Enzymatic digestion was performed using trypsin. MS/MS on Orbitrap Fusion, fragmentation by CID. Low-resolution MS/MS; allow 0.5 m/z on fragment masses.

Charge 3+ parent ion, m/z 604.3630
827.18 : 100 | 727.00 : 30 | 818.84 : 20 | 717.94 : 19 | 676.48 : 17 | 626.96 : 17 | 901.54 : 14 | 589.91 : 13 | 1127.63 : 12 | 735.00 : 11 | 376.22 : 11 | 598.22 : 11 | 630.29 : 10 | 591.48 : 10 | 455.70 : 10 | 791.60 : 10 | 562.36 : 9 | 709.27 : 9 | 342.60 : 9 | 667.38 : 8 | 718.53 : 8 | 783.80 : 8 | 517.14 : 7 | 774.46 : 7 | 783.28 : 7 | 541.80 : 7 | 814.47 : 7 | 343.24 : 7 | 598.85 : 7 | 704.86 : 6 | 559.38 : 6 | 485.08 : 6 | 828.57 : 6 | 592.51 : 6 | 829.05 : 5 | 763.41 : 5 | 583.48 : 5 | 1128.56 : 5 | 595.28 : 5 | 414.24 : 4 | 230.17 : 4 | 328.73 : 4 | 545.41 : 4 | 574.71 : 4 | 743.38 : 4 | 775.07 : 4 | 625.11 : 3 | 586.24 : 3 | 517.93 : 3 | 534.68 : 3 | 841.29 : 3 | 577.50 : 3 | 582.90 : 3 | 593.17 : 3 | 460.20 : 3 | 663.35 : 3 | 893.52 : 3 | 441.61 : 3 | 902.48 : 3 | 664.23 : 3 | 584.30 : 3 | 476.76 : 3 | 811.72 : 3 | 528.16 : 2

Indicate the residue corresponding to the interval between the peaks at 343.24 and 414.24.
The gap is 71.00, which matches alanine (A), residue mass 71.04.

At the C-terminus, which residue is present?
It is arginine (R).

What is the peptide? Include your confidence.
(+229.16)-LANRPESALAVTLAR
Probability correct: 0.99

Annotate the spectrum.
342.60 b4++; 343.24 b1; 414.24 b2; 455.70 b6++; 460.20 y4; 559.38 y5; 591.48 b9++; 626.96 b10++; 630.29 y6; 667.38 b4-NH3 or b11-H2O++; 676.48 b11++; 717.94 b12-H2O++; 727.00 b12++; 735.00 y14++; 743.38 y7; 814.47 y8; 818.84 b14++; 893.52 b6-NH3; 901.54 y9; 902.48 y9 isotope; 1127.63 y11; 1128.56 y11 isotope

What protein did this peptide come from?
Bifunctional protein PutA (putA, P09546), residues 1110 to 1124.